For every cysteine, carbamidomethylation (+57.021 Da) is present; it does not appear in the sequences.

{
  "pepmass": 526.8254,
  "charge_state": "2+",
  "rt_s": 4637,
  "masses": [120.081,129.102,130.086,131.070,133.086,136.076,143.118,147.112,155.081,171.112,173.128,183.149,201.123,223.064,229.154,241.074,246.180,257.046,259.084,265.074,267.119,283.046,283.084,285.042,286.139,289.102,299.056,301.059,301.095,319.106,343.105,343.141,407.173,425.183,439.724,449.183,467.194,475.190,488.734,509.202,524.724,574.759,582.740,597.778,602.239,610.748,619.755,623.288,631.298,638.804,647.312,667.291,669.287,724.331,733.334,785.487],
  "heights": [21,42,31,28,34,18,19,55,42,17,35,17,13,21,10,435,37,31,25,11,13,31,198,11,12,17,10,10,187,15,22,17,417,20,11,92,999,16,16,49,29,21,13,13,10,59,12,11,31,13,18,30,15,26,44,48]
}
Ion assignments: 785.487 = y7 | 155.081 = b2 +PG
Putative peptide: PGIPITVLSR 25%; or none of these 75%
Measured neutral mass: 1051.636 Da

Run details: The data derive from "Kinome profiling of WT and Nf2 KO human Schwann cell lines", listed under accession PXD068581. The analysed material came from Homo sapiens. Sample details: strain: hTERT ipn02.3 2lambda Schwann cell line; material: cultured Schwann cells; genotype: NF2 knockout; clone: NF2 knockout clone 3; medium: DMEM with 10% fetal bovine serum; extract: multiplexed kinase inhibitor bead (MIB) enrichment. enzyme=trypsin. Which instrument and fragmentation? Q Exactive HF and HCD.